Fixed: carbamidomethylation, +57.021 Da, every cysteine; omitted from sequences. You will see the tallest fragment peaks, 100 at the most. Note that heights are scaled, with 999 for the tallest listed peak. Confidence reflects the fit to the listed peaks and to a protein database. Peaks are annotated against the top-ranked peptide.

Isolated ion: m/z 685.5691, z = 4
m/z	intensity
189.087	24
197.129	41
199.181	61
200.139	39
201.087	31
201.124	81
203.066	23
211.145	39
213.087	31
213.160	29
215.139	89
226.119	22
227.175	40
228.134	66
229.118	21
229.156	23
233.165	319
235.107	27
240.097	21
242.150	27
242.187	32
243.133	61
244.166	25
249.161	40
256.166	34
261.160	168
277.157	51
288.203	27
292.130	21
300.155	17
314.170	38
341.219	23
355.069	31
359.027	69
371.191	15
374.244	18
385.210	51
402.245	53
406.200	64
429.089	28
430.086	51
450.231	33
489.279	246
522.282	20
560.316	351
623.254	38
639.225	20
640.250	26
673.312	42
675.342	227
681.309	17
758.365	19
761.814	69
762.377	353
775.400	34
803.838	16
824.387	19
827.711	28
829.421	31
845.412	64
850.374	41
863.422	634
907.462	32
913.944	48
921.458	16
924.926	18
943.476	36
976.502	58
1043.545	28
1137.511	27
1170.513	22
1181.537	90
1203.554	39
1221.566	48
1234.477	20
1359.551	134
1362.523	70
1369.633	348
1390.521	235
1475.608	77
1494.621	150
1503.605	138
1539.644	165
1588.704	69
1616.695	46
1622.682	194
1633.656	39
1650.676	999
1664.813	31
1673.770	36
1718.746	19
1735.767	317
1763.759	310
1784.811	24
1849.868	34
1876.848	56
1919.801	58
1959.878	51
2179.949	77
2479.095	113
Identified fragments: 189.087 (int. TS); 197.129 (int. IT-H2O); 199.181 (int. LL-CO); 200.139 (int. NI-CO); 203.066 (int. SD); 213.087 (int. PD); 215.139 (int. IT); 227.175 (int. LL); 228.134 (int. NI); 233.165 (a2); 242.150 (int. QL); 249.161 (int. LY-CO); 261.160 (b2); 277.157 (int. LY); 288.203 (y2); 292.130 (int. YQ); 374.244 (b3); 402.245 (y3); 489.279 (y4); 560.316 (y5); 675.342 (y6); 681.309 (p-NH3^4); 762.377 (y7); 845.412 (y8-H2O); 863.422 (y8); 976.502 (y9); 1359.551 (b11); 1622.682 (a13); 1633.656 (b13-NH3); 1650.676 (b13); 1735.767 (a14); 1763.759 (b14); 1876.848 (b15); 1959.878 (b16-H2O); 2179.949 (b18); 2479.095 (y21)
Candidates, best first: {"FLLYTNENPDNYQLITSDASNIR plus a calcium ion in place of two protons (+37.947 Da), site not determined": "90%"}

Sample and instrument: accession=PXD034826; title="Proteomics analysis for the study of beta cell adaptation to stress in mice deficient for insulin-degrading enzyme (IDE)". The sample derives from Mus musculus. Conditions of this sample: strain: NOD; material: pancreatic islets. Enzyme: trypsin. Data were collected on timsTOF. Where isotope peaks gave a fragment's charge, it was converted to its singly charged m/z.